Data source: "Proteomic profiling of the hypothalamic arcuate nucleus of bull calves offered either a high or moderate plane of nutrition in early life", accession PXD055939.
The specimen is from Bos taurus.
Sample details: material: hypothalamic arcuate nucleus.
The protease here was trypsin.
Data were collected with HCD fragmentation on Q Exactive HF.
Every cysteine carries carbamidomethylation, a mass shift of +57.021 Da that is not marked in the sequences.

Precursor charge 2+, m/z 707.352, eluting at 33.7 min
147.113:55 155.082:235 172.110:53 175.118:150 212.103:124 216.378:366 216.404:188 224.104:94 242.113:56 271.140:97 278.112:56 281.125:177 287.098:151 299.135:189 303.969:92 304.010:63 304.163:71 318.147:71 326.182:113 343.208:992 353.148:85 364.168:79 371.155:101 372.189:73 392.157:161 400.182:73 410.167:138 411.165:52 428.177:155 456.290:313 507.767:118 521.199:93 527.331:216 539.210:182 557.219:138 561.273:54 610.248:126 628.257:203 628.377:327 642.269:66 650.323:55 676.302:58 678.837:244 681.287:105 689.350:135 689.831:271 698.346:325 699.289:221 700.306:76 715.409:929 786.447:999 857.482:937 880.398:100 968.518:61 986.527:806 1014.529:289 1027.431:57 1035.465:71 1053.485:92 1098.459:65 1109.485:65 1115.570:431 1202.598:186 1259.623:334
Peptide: GPGSEEAASTALPAR, probability 99%
Chemical formula: C58H96N18O23 | Calculated mass: 1412.6896 Da | Matched intensity: 76% | Bond coverage: 13 of 14 | From protein: AP-3 complex subunit beta (AP3B2, A0AAA9TVL0) | Order taken from the database: P13-A14
What each peak is: y1 at 175.12, y3 at 343.21, y4 at 456.29, y5 at 527.33, y6 at 628.38, y7 at 715.41, y8 at 786.45, y9 at 857.48, y10 at 986.53, y11 at 1115.57, y12 at 1202.60, y13 at 1259.62, y14²⁺ at 678.84, b2 at 155.08, b3 at 212.10, b4 at 299.14, b5 at 428.18, b6 at 557.22, b7 at 628.26, b8 at 699.29, y3-NH3 at 326.18, y10-H2O at 968.52, b4-H2O at 281.13, b5-H2O at 410.17, b6-H2O at 539.21, b7-H2O at 610.25, b8-H2O at 681.29, b12-H2O at 1053.49, a4 at 271.14, a5 at 400.18, prec-H2O²⁺ at 698.35, internal PGS-H2O at 224.10, internal PGS at 242.11, internal PGSE at 371.16